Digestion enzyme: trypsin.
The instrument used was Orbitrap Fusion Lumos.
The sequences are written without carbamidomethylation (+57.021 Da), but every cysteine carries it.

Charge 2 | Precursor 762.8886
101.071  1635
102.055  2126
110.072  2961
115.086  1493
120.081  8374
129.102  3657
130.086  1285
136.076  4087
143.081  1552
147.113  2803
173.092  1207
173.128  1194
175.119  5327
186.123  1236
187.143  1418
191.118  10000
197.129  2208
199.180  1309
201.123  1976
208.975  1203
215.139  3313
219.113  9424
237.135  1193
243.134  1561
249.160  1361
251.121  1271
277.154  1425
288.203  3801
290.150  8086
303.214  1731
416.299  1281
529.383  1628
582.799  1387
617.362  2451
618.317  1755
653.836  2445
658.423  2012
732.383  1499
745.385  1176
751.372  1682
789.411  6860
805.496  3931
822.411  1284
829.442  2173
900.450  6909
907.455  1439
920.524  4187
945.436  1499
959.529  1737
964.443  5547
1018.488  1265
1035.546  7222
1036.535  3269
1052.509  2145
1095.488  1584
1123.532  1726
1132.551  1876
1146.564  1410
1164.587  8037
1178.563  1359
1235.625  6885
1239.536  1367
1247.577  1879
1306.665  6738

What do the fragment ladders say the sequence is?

The neutral mass calculated from the precursor m/z 762.8886 and charge 2+ is 1523.763 Da.

y fragments, read from the C-terminus, starting with one water and one proton (19.018):
y1 147.113: +128.095 = K
y2 303.214: +156.101 = R
y3 416.299: +113.085 = L/I
y4 529.383: +113.084 = L/I
y5 658.423: +129.040 = E
y6 805.496: +147.073 = F
y7 920.524: +115.028 = D
y8 1035.546: +115.022 = D
y9 1164.587: +129.041 = E
y10 1235.625: +71.038 = A
y11 1306.665: +71.040 = A
Last y ion to MH+: 218.10 = a gap consistent with A + F

Here is the b series, read from the N-terminus and starting from a proton (1.007):
b2 219.113: +218.106 = a gap consistent with A + F
b3 290.150: +71.037 = A

Result: <gap 218.106>AAEDDFELLRK, incomplete where a mass is shown. Any L could be I.

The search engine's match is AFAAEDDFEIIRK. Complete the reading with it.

218.106 = AF (calculated 218.106)
The whole peptide comes to 1523.762 Da, against 1523.763 measured.

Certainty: 0.99
Peak identities:
imm(E) 102.055
int. AA-CO 115.086
imm(F) 120.081
y1-H2O 129.102
y1-NH3 130.086
int. AA 143.081
y1 147.113
a2 191.118
int. EI-CO 215.139
b2 219.113
int. EI 243.134
b3 290.150
y2 303.214
y3 416.299
y4 529.383
y9²⁺ 582.799
y10²⁺ 618.317
y11²⁺ 653.836
y5 658.423
y6 805.496
y7 920.524
y8 1035.546
y9 1164.587
y10 1235.625
y11 1306.665
Looks chimeric with: SALEATEAGFDVGTR, 2+, precursor 762.37. Ions: y1 175.119, y7 751.372, y8 822.411, y10 1052.509, y11 1123.532